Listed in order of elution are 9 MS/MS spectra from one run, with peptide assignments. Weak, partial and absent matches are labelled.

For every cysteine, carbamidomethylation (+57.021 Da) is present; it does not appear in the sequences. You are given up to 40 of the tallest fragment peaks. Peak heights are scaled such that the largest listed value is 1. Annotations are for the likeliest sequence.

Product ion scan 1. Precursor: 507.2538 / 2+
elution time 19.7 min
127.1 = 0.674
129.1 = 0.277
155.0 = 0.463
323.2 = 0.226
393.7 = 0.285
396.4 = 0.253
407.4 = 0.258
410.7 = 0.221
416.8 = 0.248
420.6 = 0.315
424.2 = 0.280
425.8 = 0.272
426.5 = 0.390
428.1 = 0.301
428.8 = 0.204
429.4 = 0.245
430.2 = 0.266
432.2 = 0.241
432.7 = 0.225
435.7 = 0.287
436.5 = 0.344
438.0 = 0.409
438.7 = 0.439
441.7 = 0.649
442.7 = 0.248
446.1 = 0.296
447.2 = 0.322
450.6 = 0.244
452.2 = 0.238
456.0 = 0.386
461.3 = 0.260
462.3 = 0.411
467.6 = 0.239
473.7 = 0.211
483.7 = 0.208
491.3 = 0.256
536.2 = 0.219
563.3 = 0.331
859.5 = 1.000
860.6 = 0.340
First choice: no peptide assigned
Neutral mass: 1012.493 Da

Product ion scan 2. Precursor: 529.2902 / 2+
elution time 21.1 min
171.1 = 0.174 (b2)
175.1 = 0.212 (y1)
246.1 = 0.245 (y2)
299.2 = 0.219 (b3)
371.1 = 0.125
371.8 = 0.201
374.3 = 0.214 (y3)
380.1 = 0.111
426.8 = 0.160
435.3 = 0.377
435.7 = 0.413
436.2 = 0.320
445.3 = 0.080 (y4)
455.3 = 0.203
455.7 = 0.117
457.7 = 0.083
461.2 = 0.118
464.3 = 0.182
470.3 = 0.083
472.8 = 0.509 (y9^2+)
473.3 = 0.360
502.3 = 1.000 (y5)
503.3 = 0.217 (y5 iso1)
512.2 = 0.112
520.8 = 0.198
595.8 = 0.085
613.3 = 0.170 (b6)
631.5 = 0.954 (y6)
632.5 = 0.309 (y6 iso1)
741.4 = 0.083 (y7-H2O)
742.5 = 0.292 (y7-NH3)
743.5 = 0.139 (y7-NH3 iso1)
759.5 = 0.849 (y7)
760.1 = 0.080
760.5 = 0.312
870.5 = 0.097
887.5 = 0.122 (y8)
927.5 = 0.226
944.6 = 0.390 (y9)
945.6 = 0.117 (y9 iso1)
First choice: LGQQEGAKAR
Certainty: 0.99
Neutral mass: 1056.566 Da

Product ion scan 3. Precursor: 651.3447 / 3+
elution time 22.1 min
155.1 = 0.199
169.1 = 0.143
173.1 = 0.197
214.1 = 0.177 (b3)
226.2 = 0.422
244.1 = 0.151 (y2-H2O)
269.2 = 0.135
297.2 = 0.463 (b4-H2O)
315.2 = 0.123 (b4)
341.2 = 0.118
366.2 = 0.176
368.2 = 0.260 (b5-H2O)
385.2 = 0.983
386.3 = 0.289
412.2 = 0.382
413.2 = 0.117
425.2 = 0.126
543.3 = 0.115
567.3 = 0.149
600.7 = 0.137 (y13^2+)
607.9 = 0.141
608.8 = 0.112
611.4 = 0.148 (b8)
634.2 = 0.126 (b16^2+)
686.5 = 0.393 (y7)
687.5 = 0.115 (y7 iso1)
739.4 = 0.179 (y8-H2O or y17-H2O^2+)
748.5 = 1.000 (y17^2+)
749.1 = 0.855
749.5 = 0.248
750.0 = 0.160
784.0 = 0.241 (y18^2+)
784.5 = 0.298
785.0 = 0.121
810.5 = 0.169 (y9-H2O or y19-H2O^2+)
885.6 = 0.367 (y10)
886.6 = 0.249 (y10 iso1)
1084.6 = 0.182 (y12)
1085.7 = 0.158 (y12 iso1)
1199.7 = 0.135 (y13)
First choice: AAATAAPGAADAKGAAPAAGKDK
Certainty: 0.90
Neutral mass: 1951.012 Da

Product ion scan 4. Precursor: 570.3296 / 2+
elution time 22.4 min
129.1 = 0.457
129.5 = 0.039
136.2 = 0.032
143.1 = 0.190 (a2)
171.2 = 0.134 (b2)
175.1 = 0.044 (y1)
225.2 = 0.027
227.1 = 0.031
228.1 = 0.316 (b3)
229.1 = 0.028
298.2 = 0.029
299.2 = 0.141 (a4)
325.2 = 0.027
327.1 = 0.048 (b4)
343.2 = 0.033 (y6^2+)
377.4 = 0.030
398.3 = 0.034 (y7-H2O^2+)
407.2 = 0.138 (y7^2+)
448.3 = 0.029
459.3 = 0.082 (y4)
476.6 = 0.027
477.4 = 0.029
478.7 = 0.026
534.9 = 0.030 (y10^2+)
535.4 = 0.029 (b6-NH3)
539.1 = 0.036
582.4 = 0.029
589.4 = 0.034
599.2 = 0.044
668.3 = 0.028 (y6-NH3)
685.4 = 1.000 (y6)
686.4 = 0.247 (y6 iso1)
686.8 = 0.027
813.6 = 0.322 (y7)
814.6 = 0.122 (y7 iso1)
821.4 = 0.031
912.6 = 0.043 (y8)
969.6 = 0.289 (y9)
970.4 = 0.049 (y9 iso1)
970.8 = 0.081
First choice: AVGVKPEAVNR
Certainty: 0.99
Neutral mass: 1138.645 Da

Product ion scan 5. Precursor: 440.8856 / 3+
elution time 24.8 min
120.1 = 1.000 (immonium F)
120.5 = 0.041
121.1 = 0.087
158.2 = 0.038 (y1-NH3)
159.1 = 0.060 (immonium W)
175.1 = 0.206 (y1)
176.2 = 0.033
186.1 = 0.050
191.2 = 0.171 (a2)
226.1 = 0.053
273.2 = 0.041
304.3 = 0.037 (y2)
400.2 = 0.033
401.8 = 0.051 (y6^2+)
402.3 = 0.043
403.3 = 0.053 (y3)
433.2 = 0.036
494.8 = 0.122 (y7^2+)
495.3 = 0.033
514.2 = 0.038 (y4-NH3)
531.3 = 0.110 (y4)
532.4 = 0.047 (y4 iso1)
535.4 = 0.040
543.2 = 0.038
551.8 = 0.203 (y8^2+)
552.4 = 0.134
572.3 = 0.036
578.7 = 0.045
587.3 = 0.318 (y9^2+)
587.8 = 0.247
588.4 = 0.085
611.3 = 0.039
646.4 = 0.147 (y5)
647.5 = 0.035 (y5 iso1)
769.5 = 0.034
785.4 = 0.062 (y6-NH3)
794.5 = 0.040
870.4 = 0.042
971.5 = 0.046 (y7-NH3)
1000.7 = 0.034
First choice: FANWRDQVER
Certainty: 0.99
Neutral mass: 1319.635 Da

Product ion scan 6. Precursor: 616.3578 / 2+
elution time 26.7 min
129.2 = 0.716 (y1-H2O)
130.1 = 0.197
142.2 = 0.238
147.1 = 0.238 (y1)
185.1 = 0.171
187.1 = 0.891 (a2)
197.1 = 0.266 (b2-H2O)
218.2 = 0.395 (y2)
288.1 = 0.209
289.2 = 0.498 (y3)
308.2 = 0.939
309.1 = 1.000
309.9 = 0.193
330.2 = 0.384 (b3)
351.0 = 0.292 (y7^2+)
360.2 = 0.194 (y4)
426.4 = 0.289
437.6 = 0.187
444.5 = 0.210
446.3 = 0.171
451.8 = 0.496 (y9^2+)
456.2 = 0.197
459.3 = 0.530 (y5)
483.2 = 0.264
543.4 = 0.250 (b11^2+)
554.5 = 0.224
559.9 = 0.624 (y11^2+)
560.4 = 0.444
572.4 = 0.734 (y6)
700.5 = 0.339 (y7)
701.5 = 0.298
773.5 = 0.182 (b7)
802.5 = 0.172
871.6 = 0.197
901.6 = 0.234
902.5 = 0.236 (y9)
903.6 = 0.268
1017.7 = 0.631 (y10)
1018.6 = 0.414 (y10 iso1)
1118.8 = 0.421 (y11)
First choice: ITDAMKLVAAAK
Certainty: 0.99
Neutral mass: 1230.701 Da

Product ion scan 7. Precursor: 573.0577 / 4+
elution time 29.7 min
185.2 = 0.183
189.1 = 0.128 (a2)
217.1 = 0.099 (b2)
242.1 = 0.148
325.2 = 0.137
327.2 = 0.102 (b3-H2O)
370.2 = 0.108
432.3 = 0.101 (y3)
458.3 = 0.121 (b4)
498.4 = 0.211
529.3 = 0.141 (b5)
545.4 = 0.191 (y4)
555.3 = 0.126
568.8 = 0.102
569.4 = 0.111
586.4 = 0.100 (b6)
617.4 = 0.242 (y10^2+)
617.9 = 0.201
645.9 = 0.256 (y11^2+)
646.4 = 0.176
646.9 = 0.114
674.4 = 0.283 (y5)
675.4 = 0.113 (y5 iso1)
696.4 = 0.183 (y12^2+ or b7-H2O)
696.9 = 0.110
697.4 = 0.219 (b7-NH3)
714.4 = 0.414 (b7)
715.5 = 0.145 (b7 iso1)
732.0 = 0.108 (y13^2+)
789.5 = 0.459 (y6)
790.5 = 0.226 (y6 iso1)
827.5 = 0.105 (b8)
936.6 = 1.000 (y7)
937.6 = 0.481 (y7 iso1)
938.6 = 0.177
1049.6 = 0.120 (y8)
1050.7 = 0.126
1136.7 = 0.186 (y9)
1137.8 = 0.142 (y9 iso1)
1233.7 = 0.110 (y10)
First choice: SEKIAGQLATGPSIFDELREK
Certainty: 0.99
Neutral mass: 2288.202 Da

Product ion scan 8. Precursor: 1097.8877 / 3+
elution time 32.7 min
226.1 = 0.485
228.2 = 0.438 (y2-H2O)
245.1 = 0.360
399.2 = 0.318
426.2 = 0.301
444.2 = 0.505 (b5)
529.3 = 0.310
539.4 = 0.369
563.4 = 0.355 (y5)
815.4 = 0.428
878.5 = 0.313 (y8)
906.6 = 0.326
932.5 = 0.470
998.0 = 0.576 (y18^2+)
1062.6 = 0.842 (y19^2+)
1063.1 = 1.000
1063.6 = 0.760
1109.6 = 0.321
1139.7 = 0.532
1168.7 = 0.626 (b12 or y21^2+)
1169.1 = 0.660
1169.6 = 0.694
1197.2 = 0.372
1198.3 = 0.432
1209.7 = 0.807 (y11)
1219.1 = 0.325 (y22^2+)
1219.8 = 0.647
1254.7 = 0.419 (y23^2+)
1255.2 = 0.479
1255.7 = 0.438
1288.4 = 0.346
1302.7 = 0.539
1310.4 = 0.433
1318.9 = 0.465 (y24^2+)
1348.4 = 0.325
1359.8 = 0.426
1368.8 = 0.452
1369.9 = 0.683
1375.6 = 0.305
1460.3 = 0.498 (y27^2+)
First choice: GSVEAIVQATPDEVSSENRLAPYSEVFGLAR
Certainty: 0.90
Neutral mass: 3290.641 Da

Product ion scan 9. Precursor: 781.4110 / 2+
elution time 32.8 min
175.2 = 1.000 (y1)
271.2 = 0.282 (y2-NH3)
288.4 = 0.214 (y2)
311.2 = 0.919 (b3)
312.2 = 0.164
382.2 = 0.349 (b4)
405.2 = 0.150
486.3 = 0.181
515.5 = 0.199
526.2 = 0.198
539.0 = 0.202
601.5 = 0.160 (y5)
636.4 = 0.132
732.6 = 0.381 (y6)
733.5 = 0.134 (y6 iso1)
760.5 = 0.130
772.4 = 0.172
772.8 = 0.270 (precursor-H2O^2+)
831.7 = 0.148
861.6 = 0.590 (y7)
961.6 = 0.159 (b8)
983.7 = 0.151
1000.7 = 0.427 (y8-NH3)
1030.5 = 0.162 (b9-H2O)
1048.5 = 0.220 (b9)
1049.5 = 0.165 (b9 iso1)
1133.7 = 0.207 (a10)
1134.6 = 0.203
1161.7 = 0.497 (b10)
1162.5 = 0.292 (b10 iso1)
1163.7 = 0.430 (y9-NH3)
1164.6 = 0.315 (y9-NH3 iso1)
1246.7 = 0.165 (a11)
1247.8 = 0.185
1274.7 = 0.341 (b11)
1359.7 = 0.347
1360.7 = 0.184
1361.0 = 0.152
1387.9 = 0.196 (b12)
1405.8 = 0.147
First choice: (-17.03)-QAQAYREMSLLLR
Certainty: 0.99
Neutral mass: 1560.807 Da

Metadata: Organism(s): Chlamydomonas reinhardtii. The sample: material: cells; genotype: expressing Venus-3xFLAG-tagged chloroplast protein; treatment: anti-FLAG affinity purification; medium: TP medium, air bubbling, 150 umol photons m-2 s-1 light; extract: FLAG pull-down eluate, in-gel tryptic digest. The sample was digested using trypsin. MS/MS acquired on Orbitrap Fusion Lumos. Fragments were measured at unit resolution, so match them within 0.5 m/z.